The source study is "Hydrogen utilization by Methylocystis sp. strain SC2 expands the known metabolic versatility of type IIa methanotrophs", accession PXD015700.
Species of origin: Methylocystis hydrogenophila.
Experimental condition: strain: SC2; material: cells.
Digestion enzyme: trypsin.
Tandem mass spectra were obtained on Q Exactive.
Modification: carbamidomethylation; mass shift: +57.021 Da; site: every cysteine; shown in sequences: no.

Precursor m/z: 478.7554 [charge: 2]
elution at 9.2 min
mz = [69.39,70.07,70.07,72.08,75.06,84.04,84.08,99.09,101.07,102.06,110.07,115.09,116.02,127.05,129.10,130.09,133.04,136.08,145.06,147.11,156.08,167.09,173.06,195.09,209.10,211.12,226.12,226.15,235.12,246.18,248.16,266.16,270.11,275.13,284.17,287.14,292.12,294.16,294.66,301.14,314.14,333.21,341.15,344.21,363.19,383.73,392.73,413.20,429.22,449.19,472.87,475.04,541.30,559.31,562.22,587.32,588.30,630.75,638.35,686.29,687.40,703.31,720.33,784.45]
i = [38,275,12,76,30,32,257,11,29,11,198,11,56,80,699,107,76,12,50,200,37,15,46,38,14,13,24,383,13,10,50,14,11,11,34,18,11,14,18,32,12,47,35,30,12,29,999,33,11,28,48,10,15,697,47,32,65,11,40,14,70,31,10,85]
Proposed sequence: GDPKPESVK [very high]
Modifications: none | Calculated mass: 955.4975 Da | Precursor mass error: -1.3 ppm | Backbone bonds with an ion: 6 of 8 | Observed mass: 955.496 Da | Order not fixed by the main ion series: G1-D2, P5-E6
Labelled peaks:
y7++ 392.73
y1-H2O 129.10
y5 559.31
internal PK 226.15
immonium P 70.07
immonium K-NH3 84.08
y1 147.11
y1-NH3 130.09
y7 784.45
immonium V 72.08
y6 687.40
a2 145.06
y3 333.21
b2 173.06
internal PKPESV 638.35
internal PESV 413.20
immonium E-H2O 84.04
y6++ 344.21
y7-H2O++ 383.73
y5-H2O 541.30
internal PES 314.14
b3 270.11
immonium E 102.06
y2 246.18